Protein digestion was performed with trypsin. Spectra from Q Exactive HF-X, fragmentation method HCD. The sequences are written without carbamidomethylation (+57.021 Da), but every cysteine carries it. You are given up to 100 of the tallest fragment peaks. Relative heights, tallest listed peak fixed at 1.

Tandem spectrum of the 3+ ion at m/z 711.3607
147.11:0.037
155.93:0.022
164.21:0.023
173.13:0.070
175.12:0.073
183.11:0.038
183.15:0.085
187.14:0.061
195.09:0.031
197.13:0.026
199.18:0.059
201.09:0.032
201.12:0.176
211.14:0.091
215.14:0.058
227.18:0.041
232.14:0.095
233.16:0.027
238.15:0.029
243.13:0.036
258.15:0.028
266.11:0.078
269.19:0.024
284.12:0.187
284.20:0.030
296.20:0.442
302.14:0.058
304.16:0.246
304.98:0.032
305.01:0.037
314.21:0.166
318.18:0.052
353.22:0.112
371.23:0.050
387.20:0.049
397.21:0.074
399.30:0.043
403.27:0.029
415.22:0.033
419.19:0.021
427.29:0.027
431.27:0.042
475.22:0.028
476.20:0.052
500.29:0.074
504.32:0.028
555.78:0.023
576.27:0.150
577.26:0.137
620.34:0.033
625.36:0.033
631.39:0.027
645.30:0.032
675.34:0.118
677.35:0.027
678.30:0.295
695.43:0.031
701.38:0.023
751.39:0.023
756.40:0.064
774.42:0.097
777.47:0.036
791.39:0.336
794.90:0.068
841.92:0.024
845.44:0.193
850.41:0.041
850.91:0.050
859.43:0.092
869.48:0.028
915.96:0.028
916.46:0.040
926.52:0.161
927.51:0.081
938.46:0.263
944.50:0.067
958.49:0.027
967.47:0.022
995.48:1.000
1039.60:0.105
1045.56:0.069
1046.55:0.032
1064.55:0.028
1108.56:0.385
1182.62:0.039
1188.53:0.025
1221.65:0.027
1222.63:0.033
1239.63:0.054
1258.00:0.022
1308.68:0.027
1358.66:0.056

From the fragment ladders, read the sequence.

The precursor at m/z 711.3607, charge 3+, has a neutral mass of 2131.060 Da.

Start at 19.018 (water plus a proton) and follow the y series from the C-terminus:
y1 175.12: +156.10 = R
y2 232.14: +57.02 = G
y4 475.22: +243.08 = a mass that would fit D + Q, or E + N
y5 576.27: +101.05 = T
y6 675.34: +99.07 = V
y7 774.42: +99.08 = V
y8 845.44: +71.02 = A
y9 944.50: +99.06 = V
y10 1045.56: +101.06 = T
y11 1182.62: +137.06 = H
y12 1239.63: +57.01 = G
Last y ion to MH+: 892.44 = a gap, left open

With a proton (1.007) as the starting point, the b ladder from the N-terminus reads:
b2 201.09: +200.08 = a mass that would fit A + E
b3 302.14: +101.05 = T
b4 415.22: +113.08 = L/I
b(n) 1358.66: +943.44 = a gap, left open

b 415.22 plus y 1239.63 differs from the neutral mass plus two protons by 478.22 = a gap, left open

Reading, N- to C-terminus: <200.08>TL<478.22>GHTVAVVT<243.08>GR (unresolved stretches are given as masses). L is written for L/I.

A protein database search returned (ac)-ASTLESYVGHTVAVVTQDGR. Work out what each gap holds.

200.08 Da is (ac)-AS, whose residues add up to 200.080.
478.22 Da is ESYV, whose residues add up to 478.206.
243.08 Da is QD, whose residues add up to 243.086.
Peptide mass: 2131.055 Da (calculated).

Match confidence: firm
Matched peaks:
845.44 → y8
284.12 → b3-H2O
926.52 → y9-H2O
576.27 → y5
675.34 → y6
774.42 → y7
232.14 → y2
859.43 → y16 2+
927.51 → y9-NH3
397.21 → b4-H2O
175.12 → y1
1045.56 → y10
794.90 → y15 2+
944.50 → y9
756.40 → y7-H2O
302.14 → b3
1358.66 → b13
1239.63 → y12
371.23 → int. TVAV
850.91 → y16-NH3 2+
850.41 → y16-H2O 2+
916.46 → y17 2+ iso1
1182.62 → y11
620.34 → y12 2+
1222.63 → y12-NH3
415.22 → b4
201.09 → b2
475.22 → y4
915.96 → y17 2+
1221.65 → y12-H2O
751.39 → y14 2+